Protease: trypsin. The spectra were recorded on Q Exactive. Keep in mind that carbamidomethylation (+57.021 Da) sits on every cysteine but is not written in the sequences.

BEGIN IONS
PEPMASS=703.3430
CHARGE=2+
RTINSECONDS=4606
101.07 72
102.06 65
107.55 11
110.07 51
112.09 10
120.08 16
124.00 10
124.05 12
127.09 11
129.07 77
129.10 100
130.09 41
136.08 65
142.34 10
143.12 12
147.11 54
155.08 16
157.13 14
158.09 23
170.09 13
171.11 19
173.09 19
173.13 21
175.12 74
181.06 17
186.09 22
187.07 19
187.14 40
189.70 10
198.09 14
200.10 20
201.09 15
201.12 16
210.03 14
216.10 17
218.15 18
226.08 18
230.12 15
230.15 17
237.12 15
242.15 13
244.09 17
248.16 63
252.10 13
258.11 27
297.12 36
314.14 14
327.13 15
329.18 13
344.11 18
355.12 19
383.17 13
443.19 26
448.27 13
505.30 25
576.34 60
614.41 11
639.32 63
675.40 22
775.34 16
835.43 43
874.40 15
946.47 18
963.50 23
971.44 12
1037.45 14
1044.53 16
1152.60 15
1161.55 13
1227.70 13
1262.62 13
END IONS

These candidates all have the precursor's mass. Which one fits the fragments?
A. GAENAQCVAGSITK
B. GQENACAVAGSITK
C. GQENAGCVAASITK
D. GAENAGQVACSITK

GAENAQCVAGSITK, listed as A.

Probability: 99%
Peaks accounted for:
101.07: a_2+
102.06: imm(E)
129.07: b_2+
129.10: y_1-H2O+
130.09: y_1-NH3+
147.11: y_1+
198.09: int(AGS-H2O)
216.10: int(AGS)
230.12: a_3+
230.15: y_2-H2O+
248.16: y_2+
258.11: b_3+
314.14: int(NAQ)
329.18: int(AGSI)
355.12: b_4-NH3+
443.19: b_5+
448.27: y_4+
505.30: y_5+
576.34: y_6+
675.40: y_7+
835.43: y_8+
946.47: y_9-NH3+
963.50: y_9+